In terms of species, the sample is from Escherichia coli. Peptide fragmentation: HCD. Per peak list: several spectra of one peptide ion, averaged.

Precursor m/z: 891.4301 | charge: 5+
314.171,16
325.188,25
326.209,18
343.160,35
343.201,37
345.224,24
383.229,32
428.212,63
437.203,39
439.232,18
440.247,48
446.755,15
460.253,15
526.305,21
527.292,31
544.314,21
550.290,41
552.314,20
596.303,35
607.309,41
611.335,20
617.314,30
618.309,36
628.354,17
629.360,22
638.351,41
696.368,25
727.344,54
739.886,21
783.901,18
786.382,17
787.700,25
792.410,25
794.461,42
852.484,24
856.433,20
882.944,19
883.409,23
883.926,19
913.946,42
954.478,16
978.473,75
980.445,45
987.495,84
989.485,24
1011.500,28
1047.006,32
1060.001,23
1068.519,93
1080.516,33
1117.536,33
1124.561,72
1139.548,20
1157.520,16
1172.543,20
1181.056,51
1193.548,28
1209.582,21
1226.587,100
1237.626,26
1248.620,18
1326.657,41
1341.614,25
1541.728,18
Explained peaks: 596.303 [y5], 727.344 [y6 +M], 954.478 [y8 +NI], 1011.500 [y9 +G], 1068.519 [y10 +G], 1139.548 [y11 +A], 1226.587 [y12 +S], 1341.614 [y13 +D], 1541.728 [y15 +SL], 446.755 [b8^2], 611.335 [b11^2 +ITD], 792.410 [b15^2], 856.433 [b16^2 +Q], 913.946 [b17^2 +D], 978.473 [b18^2 +E], 1060.001 [b19^2 +Y], 1181.056 [b21^2 +NQ], 787.700 [b21^3], 989.485 [y19-H2O^2], 696.368 [b13-H2O^2], 739.886 [b14-H2O^2], 783.901 [b15-NH3^2], 1172.543 [b21-NH3^2], 325.188 [int(PQV)], 439.232 [int(PQVN)], 552.314 [int(PQVNI)]
Candidate: RVILTGDHITDSTSSQDEYNQPQVNISLDSAGGNIMSNFTK
Conf.: highly likely
Next best: nothing close
PTMs: none
Molecular formula: C187H298N54O70S
Intensity explained: 41%
Bond coverage: 17 of 40
Source protein: Protein translocase subunit SecD (secD, P0AG90)
Location: 318-358
Taxon: Escherichia coli